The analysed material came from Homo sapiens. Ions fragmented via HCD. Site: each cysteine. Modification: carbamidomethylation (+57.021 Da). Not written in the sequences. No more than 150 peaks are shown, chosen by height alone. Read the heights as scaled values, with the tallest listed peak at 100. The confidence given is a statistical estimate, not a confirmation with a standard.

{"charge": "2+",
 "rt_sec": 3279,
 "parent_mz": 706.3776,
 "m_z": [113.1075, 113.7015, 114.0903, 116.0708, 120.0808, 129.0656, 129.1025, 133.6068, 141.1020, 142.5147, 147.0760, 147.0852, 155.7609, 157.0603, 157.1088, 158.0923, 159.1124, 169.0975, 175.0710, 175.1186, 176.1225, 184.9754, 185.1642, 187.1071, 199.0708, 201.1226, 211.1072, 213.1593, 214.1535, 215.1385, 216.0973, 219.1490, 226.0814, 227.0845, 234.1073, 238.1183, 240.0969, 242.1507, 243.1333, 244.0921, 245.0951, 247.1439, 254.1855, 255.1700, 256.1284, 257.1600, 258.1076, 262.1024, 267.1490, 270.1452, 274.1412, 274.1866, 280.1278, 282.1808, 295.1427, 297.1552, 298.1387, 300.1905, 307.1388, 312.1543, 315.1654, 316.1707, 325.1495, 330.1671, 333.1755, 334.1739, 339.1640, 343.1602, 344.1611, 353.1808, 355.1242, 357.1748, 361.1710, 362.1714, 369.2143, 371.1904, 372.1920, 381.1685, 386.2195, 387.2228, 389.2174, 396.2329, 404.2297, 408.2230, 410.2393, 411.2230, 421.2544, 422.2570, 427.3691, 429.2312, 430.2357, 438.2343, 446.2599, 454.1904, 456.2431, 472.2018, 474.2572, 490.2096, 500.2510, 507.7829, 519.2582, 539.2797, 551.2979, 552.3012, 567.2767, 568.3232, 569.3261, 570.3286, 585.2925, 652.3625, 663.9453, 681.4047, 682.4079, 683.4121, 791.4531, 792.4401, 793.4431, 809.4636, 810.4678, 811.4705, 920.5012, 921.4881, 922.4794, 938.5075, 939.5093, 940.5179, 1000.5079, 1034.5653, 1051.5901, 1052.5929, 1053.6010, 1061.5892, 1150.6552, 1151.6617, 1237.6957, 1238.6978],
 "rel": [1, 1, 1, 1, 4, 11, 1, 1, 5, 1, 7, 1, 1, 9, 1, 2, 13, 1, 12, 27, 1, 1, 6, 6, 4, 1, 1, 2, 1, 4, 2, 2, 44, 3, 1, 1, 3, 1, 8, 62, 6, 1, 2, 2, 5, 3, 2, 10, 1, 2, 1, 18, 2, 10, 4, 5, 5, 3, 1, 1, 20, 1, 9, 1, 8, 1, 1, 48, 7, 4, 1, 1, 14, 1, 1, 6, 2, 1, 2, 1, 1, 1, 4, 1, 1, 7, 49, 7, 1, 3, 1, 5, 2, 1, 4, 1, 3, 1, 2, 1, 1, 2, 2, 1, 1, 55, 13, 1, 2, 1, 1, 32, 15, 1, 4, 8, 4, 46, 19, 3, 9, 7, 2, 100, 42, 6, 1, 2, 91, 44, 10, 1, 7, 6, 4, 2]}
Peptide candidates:
  SSSVIEQLFFVR (near certain, 99%)
Chemical formula: C65H102N16O19
Error: -7.1 ppm
Share of listed intensity explained: 84%
Neutral mass: 1410.741 Da
Order not fixed by the main ion series: none
Peak assignments:
ion	m/z
y(7)	938.51
y(8)	1051.59
b(3)-H2O	244.09
y(4)	568.32
y(3)	421.25
b(4)-H2O	343.16
y(6)	809.46
y(8) isotope	1052.59
y(7) isotope	939.51
y(5)	681.40
y(1)	175.12
y(6) isotope	810.47
y(2)	274.19
y(5) isotope	682.41
b(4)	361.17
int. SV-CO	159.11
y(4) isotope	569.33
b(2)	175.07
int. SVI-H2O	282.18
y(8) 2nd isotope	1053.60
b(3)	262.10
b(2)-H2O	157.06
y(7)-H2O	920.50
a(4)	333.18
int. IE	243.13
y(6)-NH3	792.44
y(7)-NH3	921.49
y(9)	1150.66
a(2)	147.08
y(3) isotope	422.26
b(4)-H2O isotope	344.16
int. SV	187.11
int. IEQ	371.19
y(7) 2nd isotope	940.52
int. VI-CO	185.16
b(3)-H2O isotope	245.10
y(9) isotope	1151.66
int. SSV-H2O	256.13
int. FF	295.14
y(3)-NH3	404.23
y(10)	1237.70
immonium F	120.08
int. IE-CO	215.14
y(6)-NH3 isotope	793.44
int. IEQ-H2O	353.18
b(5)-H2O	456.24
y(6) 2nd isotope	811.47
int. SVI	300.19
b(5)	474.26
int. EQ-H2O	240.10
y(2)-NH3	257.16
int. SVIE	429.23
a(5)	446.26
b(6)-H2O	585.29
int. FV-CO	219.15
y(4)-NH3	551.30
y(10) isotope	1238.70
int. EQ	258.11
y(1)-NH3	158.09
int. VI	213.16
int. IEQ isotope	372.19
y(8)-NH3	1034.57
y(4) 2nd isotope	570.33
int. SSV	274.14
y(5) 2nd isotope	683.41
int. QLF	389.22
int. QL	242.15
int. SVIE isotope	430.24
int. SV-H2O	169.10
int. SSVI	387.22
int. FF-CO	267.15
y(1) isotope	176.12
b(4) isotope	362.17
int. FV	247.14
y(4)-NH3 isotope	552.30
int. QL-CO	214.15
a(3)	234.11
y(1)-H2O	157.11